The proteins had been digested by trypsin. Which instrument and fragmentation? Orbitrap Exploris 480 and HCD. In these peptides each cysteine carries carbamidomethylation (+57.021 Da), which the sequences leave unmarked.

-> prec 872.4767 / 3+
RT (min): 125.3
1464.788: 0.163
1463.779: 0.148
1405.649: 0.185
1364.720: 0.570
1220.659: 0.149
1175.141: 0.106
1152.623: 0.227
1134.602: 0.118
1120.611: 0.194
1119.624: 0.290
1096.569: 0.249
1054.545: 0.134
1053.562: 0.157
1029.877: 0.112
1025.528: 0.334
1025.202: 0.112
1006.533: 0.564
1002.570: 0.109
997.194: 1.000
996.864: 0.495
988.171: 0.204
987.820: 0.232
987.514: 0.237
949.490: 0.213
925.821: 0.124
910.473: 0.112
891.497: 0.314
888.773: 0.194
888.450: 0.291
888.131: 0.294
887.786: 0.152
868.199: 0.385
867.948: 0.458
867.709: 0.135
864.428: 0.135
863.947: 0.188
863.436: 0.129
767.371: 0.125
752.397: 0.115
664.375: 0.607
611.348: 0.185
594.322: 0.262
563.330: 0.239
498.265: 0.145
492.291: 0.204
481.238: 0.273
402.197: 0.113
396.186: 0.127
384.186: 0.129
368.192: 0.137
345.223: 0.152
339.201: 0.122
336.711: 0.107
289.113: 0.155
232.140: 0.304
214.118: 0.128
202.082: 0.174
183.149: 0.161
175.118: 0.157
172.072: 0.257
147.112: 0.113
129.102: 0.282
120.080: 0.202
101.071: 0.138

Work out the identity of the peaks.
175.118 (y_1+), 232.140 (y_2+), 345.223 (y_3+), 492.291 (y_4+), 563.330 (y_5+), 664.375 (y_6+), 891.497 (y_8+), 1006.533 (y_9+), 1220.659 (y_11+), 1364.720 (y_13+), 1463.779 (y_14+), 172.072 (b_2+), 498.265 (b_6+), 611.348 (b_7+), 1053.562 (b_12+), 1152.623 (b_13+), 481.238 (b_6-NH3+), 594.322 (b_7-NH3+), 752.397 (b_9-NH3+), 214.118 (internal VGG), 120.080 (imm. F), 1464.788 (y_14+ 13C)

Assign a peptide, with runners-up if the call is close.
GNVGGLIGTGLNVVGSTLDNLTAFLGR
Certainty: very high

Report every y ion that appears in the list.
y1, y2, y3, y4, y5, y6, y8, y9, y11, y13 and y14.

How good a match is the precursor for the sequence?
Error in ppm: +0.2 (calculated m/z 872.4766).